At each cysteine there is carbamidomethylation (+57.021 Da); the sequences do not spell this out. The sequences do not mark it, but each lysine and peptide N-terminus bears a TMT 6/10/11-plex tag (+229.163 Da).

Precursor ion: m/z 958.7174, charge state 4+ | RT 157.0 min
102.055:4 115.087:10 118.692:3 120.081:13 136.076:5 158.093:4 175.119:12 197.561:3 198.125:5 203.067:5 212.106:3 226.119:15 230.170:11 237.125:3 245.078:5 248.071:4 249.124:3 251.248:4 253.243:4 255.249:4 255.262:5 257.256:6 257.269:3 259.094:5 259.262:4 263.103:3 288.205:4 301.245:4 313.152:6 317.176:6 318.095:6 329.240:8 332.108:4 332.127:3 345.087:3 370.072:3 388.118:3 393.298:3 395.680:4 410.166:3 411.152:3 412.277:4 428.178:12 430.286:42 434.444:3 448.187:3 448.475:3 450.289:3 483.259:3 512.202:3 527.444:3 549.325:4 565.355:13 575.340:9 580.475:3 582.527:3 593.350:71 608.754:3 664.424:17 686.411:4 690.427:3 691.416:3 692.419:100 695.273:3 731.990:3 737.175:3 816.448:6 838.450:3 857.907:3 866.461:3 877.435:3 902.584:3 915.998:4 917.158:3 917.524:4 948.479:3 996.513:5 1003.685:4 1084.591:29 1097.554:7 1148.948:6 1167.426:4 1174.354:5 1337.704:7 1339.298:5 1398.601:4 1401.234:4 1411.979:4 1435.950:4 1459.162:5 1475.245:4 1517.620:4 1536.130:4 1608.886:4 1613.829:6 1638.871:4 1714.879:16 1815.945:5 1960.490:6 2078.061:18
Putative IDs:
  VTYVPQSDEEFDDSCVTYLNRPNITGWQIR (90%)
Chemical formula: C166[13C]4H256N43[15N]O55S; Precursor mass error: -0.2 ppm; Matched intensity: 63%; Bonds covered: 11 of 29; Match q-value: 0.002; Organism: Mytilus galloprovincialis; Residues whose order the peaks leave open: P5-Q6, S7-D13, S14-C15, T17-R21, P22-Q28
Peak annotations:
* 102.055 = immonium E
* 120.081 = immonium F
* 136.076 = immonium Y
* 158.093 = y1-17
* 175.119 = y1
* 198.125 = internal PQ-28
* 203.067 = internal SD
* 226.119 = internal PQ
* 230.170 = tag ion
* 245.078 = internal DE
* 248.071 = internal SC
* 259.094 = internal EE
* 263.103 = internal FD
* 288.205 = y2
* 301.245 = a1
* 313.152 = internal PQS
* 318.095 = internal DDS
* 329.240 = b1
* 332.108 = internal SDE
* 412.277 = b2-18
* 428.178 = internal PQSD
* 430.286 = b2
* 448.187 = internal SCVT
* 483.259 = internal PNITG
* 565.355 = a3
* 575.340 = b3-18
* 593.350 = b3
* 664.424 = a4
* 692.419 = b4
* 866.461 = y14^2
* 915.998 = y15^2
* 917.524 = b6
* 1084.591 = y9
* 1337.704 = y11-17
* 2078.061 = y17

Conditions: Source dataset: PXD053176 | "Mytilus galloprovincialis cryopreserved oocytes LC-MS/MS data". The analysed material came from Mytilus galloprovincialis. Recorded for this sample: material: oocytes; multiplexed conditions: seawater control, DMSO 1.5 M, ethylene glycol 1.5 M, each cryoprotectant with flash freezing or monitored slow freezing; fraction: 4. The digest was prepared with trypsin. Analysis was carried out on LTQ Orbitrap Elite.